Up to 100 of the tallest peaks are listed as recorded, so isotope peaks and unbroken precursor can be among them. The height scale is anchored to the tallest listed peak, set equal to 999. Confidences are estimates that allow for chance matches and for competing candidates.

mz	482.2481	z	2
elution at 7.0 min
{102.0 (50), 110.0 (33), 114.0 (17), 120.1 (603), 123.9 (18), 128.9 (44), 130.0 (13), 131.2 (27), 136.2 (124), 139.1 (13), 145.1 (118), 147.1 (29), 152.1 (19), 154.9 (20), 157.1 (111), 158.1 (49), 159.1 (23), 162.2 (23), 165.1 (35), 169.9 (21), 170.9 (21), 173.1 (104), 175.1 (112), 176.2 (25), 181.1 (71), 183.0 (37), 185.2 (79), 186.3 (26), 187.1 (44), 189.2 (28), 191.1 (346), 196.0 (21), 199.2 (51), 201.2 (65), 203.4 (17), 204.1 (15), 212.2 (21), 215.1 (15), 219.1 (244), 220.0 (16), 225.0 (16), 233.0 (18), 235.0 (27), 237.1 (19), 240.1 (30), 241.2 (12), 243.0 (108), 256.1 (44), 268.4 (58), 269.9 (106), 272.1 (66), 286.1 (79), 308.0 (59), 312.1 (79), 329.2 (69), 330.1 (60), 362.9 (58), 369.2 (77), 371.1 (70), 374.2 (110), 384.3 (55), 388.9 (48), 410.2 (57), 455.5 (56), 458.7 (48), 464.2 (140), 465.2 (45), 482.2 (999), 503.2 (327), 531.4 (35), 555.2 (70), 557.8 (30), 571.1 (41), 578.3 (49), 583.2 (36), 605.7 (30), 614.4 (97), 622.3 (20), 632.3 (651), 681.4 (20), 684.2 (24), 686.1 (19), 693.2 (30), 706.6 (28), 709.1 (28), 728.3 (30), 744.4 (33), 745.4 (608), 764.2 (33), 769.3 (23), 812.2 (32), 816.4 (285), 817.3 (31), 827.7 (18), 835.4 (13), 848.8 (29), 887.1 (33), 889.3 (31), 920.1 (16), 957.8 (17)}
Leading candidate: FALEEAQR - 99%
Modified residues: none
Bonds covered: 6 of 7
Observed mass: 962.482 Da
Residues whose order the peaks leave open: A6-Q7
Explained peaks: y5 (632.3) | y6 (745.4) | a2 (191.1) | y4 (503.2) | y7 (816.4) | b2 (219.1) | y1 (175.1) | y1-H2O (157.1) | y3 (374.2) | y2-NH3 (286.1) | b2-H2O (201.2) | y7 isotope (817.3)

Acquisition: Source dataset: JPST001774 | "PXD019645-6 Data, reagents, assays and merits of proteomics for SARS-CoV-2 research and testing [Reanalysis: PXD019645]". Cell line lysates digested to peptides, analysed on an Orbitrap Fusion Lumos; includes stable isotope labelled and PRM assays; these runs are reprocessed search results. The sample was digested using trypsin. The instrument was Orbitrap Fusion Lumos. Fragment tolerance: 0.5 m/z.